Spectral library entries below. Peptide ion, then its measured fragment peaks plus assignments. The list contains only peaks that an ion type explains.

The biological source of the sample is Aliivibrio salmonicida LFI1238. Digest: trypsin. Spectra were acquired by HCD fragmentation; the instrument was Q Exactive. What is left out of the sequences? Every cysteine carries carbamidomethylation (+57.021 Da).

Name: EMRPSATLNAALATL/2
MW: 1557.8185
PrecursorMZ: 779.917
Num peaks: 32
132.102 9 y1
145.097 9 internal AT-CO
157.133 9 internal AL-CO
173.092 30 internal AT
185.128 15 internal AL
186.087 10 internal NA
215.139 20 y2-H2O
228.134 12 internal LN
233.149 51 y2
286.176 35 y3-H2O
329.181 8 internal TLN
399.260 10 y4-H2O
417.191 11 b3
434.720 9 b8-H2O++
491.742 8 b9-H2O++
500.747 46 b9++
527.260 17 b10-H2O++
536.266 100 b10++
562.778 10 b11-H2O++
563.273 13 b11-NH3++
571.784 38 b11++
755.349 11 b7-H2O
773.360 14 b7
886.444 18 b8
1000.486 14 b9
1043.528 8 a10
1071.524 14 b10
1114.567 16 a11
1142.561 56 b11
1227.651 14 a12
1255.647 16 b12
1326.685 10 b13
Assignment confidence: firm

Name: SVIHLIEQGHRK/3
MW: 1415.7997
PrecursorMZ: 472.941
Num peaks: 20
102.055 19 immonium E
110.071 100 immonium H
129.102 85 y1-H2O
130.086 32 y1-NH3
147.113 45 y1
159.113 94 a2
187.108 29 b2
223.155 21 internal IH-CO
251.150 56 internal IH
304.666 11 y5-NH3++
364.234 20 internal IHL
373.212 12 y9+++
437.250 13 b4
490.785 14 y8++
497.294 13 y4
559.315 19 y9++
615.857 13 y10++
625.354 12 y5
867.478 13 y7
980.559 11 y8
Assignment confidence: firm

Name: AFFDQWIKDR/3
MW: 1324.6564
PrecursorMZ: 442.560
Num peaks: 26
101.071 9 immonium Q
112.087 1 immonium R-NH3
120.081 100 immonium F
159.091 5 immonium W
175.119 13 y1
191.118 36 a2
219.112 5 b2
235.107 3 internal FD-CO
244.092 4 internal DQ
263.102 4 internal FD
290.145 4 y2
359.205 2 y5++
391.160 4 internal FDQ
414.229 5 y6-H2O++
414.721 7 y6-NH3++
418.240 9 y3
423.234 2 y6++
430.172 1 internal DQW
480.748 5 y7++
531.324 10 y4
554.282 4 y8++
577.238 1 internal FDQW
717.403 9 y5
828.436 2 y6-NH3
845.461 3 y6
960.488 2 y7
Assignment confidence: firm

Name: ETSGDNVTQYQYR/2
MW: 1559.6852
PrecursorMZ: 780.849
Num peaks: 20
145.061 7 internal SG
175.119 23 y1
203.102 12 a2
213.087 14 b2-H2O
230.077 7 internal DN
231.097 6 b2
260.087 15 internal SGD
300.119 7 b3-H2O
338.182 19 y2
374.130 12 internal SGDN
466.240 22 y3
472.167 10 b5-H2O
629.304 41 y4
685.280 9 b7-H2O
757.361 25 y5
858.409 100 y6
957.478 22 y7
1071.520 17 y8
1243.570 7 y10
1330.603 13 y11
Assignment confidence: firm